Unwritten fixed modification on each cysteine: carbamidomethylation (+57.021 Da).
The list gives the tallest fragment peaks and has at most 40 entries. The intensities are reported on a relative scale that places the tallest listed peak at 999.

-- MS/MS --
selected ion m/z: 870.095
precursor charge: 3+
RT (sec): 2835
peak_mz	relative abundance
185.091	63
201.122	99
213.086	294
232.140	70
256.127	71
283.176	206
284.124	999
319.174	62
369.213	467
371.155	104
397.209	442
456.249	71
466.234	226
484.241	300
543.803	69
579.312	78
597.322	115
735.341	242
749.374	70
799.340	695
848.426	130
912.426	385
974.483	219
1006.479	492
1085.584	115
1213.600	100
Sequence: LSPDAIPGKWTSQDSLLGM[Oxidation]EFSGR
Reliability: 90%
Alternatives: n/a
Modifications: oxidation on M19; Monoisotopic mass: 2607.2639 Da; Explained intensity: 84%; Protein: Fatty acid synthase (FASN, P49327); Neutral mass: 2607.263 Da; Order taken from the database: L1-S2, P3-A5, P7-L16, G18-E20, G23-R24
Fragment ions:
- 185.091: internal SP
- 201.122: b_2
- 213.086: internal PD
- 232.140: y_2
- 283.176: internal PGK
- 284.124: internal PDA
- 319.174: y_3
- 371.155: internal SPDA
- 397.209: internal PDAI
- 466.234: y_4
- 484.241: b_5
- 579.312: b_6-H2O
- 597.322: b_6
- 735.341: y_7-CH4SO
- 799.340: y_7
- 848.426: y_8-CH4SO
- 912.426: y_8
- 974.483: y_18-CH4SO++
- 1006.479: y_18++

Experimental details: The sample was prepared from Homo sapiens. The study derivatised the antileukemic sesquiterpene lactone micheliolide by engineered P450 C–H hydroxylation and used the resulting biotinylated affinity probes to profile its protein targets in leukemia cells. Cell lysates were pre-treated with micheliolide (competition control) or DMSO, then pulled down with each probe in triplicate and analysed by proteomics. Experimental condition: strain: M9-ENL1; material: cell lysate; extract: neutravidin pull-down with biotinylated micheliolide probe. Digestion protease: trypsin. Which instrument and fragmentation? Q Exactive Plus and HCD.